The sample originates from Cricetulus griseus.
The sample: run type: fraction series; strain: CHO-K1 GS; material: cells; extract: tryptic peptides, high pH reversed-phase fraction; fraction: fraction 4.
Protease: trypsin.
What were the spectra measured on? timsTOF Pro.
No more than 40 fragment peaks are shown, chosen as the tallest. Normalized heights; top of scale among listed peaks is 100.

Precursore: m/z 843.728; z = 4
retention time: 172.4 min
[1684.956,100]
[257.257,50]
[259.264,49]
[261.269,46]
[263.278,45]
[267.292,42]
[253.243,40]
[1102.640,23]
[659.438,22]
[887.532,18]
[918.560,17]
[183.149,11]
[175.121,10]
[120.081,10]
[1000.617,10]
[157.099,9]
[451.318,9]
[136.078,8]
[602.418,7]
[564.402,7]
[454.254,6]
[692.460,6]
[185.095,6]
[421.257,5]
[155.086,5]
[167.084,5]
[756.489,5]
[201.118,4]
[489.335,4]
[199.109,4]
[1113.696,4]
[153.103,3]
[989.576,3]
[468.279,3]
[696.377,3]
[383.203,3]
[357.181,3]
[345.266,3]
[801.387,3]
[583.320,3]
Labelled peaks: 451.318 = y(1) +K[+304.2071], 564.402 = y(2) +L, 692.460 = y(3) +Q, 918.560 = y(5) +PE, 1102.640 = y(7) +PS, 489.335 = b(2) +[+304.2071]-AI, 602.418 = b(3) +L, 659.438 = b(4) +G, 756.489 = b(5) +P, 887.532 = b(6) +M, 1000.617 = b(7) +L, 1113.696 = b(8) +L
Best candidate: [+304.2071]-AILGPMLLDQPLDGVTMSLPSPEQLK[+304.2071]
Confidence: fairly confident
Runners-up: -
Monoisotopic mass: 3370.8741 Da